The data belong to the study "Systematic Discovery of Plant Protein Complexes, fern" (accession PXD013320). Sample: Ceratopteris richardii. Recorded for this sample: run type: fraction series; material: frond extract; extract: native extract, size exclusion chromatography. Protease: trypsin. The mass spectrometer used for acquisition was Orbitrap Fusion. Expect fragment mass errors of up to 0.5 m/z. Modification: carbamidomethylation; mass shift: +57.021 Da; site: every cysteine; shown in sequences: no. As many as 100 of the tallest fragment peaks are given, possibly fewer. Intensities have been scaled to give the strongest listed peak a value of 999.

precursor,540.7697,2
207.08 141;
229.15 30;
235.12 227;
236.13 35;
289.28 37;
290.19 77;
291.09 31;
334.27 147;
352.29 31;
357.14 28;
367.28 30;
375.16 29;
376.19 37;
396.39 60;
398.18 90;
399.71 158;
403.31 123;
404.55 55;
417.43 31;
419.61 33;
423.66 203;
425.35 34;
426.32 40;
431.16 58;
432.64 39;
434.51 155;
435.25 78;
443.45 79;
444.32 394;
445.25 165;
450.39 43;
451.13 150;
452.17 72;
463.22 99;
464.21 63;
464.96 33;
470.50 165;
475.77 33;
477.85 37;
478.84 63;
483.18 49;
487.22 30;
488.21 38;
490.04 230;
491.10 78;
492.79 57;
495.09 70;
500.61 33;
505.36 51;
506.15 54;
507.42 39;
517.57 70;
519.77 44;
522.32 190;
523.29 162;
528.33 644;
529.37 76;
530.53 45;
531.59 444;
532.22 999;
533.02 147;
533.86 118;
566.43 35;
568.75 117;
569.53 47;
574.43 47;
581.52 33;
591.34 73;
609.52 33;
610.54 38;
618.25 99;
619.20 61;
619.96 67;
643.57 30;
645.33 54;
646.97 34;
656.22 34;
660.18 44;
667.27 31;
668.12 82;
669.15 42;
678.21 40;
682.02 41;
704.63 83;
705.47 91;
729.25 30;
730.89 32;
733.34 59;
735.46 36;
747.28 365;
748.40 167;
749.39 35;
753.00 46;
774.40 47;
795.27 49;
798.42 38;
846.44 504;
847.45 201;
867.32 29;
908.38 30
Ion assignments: y2+ +DR = 290.19 | y3+ +I = 403.31 | y4+ +S = 490.04 | y5+ +Q = 618.25 | y6+ +E = 747.28 | y7+ +V = 846.44 | y7++ = 423.66 | b2+ +SF = 235.12 | b3+ +V = 334.27 | b4+ +E = 463.22 | b5+ +Q = 591.34 | b7-NH3+ = 774.40 | a2+ = 207.08 | p-H2O++ = 531.59 | y4+ iso1 = 491.10 | y6+ iso1 = 748.40 | y7+ iso1 = 847.45
Best hit: SFVEQSIDR
Conf.: firm
Runners-up: none
Modifications: none
Share of listed intensity explained: 32%
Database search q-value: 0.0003
Protein match: NADP-dependent oxidoreductase domain-containing protein (KP509_31G057400, A0A8T2R0D1)
Residues: 162-170
Species: Ceratopteris richardii